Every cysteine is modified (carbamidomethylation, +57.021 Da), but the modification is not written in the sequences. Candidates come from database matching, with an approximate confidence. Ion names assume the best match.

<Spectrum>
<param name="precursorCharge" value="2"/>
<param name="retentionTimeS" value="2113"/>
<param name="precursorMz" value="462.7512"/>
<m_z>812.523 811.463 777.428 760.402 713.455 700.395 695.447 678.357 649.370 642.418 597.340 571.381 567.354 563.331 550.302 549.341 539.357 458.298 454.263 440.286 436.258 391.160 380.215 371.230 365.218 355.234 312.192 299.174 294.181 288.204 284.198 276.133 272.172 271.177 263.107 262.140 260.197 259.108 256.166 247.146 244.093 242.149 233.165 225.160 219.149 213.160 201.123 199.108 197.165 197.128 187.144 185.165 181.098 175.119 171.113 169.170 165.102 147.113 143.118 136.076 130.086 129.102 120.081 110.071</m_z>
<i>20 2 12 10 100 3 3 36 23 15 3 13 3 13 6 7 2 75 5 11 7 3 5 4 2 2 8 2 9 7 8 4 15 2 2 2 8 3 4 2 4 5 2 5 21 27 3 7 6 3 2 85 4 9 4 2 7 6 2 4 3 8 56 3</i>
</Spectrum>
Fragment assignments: {"y1": 175.119, "y2": 288.204, "y4": 563.331, "y5": 678.357, "y6": 777.428, "b2": 247.146, "y2-NH3": 271.177, "y6-NH3": 760.402, "y6-H2O^2": 380.215, "a2": 219.149, "internal-DQF": 391.160, "imm F": 120.081}
Rank 1: FVDQFIR (confidence 0.99)
Elemental formula: C44H65N11O11
Calculated monoisotopic mass: 923.4865 Da
Matched intensity: 24%
Cleavages seen: 5 of 6
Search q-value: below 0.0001
Source protein: Condensin complex subunit 3 (YCG1, Q06680)
Protein positions: 114-120
Observed mass: 923.488 Da
Stretches of unproven order: Q4-F5

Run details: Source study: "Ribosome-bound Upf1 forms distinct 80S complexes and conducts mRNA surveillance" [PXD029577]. Source organism: Saccharomyces cerevisiae. Sample details: method: Orbitrap Fusion Lumos, C-terminal FLAG tag dataset. Cleavage enzyme: trypsin.